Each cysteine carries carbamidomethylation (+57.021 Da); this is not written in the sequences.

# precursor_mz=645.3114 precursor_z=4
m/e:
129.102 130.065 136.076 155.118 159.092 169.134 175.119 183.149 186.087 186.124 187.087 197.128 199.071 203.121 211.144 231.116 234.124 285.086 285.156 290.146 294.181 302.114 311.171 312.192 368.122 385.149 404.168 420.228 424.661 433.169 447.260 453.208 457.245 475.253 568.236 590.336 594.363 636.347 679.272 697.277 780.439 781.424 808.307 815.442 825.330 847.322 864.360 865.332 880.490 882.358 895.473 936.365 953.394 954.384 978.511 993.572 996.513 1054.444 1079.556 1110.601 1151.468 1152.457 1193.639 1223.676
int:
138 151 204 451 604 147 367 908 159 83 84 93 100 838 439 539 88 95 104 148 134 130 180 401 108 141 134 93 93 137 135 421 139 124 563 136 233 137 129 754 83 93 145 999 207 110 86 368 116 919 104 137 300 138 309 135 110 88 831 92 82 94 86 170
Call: VMVDGKPVNLGLWDTAGQEDYDR (confident)
Calculated monoisotopic mass: 2577.2170 Da | Precursor error: -0.2 ppm | Backbone bonds with an ion: 12 of 22 | Measured neutral mass: 2577.216 Da | Residues whose order the peaks leave open: V1-M2, V3-G11, W13-D14
Identified fragments: 136.076 -> imm. Y; 159.092 -> imm. W; 169.134 -> int(PV-28); 175.119 -> y1; 186.087 -> int(GQ); 186.124 -> int(GK); 197.128 -> int(PV); 203.121 -> a2; 231.116 -> b2; 285.156 -> int(NLG); 290.146 -> y2; 302.114 -> int(WD); 311.171 -> int(PVN); 404.168 -> y6-18^2; 433.169 -> y7-17^2; 453.208 -> y3; 568.236 -> y4; 594.363 -> int(PVNLGL); 679.272 -> y5-18; 697.277 -> y5; 808.307 -> y6-17; 825.330 -> y6; 865.332 -> y7-17; 882.358 -> y7; 936.365 -> y8-17; 953.394 -> y8; 1054.444 -> y9; 1110.601 -> b11; 1151.468 -> y10-18; 1223.676 -> b12
Probably co-isolated: PITYPQGLAMAK, charge 2, m/z 645.35; its peaks: 211.144 -> b2; 312.192 -> b3; 420.228 -> y4; 475.253 -> b4; 590.336 -> y6; 815.442 -> y8; 978.511 -> y9; 1079.556 -> y10

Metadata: Sample source (organism): Homo sapiens. Tandem mass spectra were obtained by HCD.